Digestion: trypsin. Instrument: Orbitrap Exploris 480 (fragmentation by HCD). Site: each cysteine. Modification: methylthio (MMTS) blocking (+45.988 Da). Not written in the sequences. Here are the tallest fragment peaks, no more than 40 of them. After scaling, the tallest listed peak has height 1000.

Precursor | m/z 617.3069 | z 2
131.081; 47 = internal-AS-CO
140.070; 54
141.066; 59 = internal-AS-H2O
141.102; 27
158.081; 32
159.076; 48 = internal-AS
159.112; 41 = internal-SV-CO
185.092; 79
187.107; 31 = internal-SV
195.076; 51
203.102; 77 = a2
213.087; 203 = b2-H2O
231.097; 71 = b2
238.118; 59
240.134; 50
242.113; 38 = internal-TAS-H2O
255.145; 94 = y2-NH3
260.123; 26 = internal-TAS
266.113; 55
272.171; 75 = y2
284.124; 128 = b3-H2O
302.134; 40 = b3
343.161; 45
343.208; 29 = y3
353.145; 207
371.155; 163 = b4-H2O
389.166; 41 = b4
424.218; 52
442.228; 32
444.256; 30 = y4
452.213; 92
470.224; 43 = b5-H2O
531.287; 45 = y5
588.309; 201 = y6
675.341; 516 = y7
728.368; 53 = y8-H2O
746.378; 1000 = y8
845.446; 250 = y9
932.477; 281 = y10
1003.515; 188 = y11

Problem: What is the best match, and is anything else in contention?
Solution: ETASVASGSTAPR (confidence 99%)

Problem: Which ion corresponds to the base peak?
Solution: The annotation at m/z 746.378 is y8, which stands for the last 8 residues (ASGSTAPR), charge 1+.

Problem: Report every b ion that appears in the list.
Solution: b2, b3 and b4.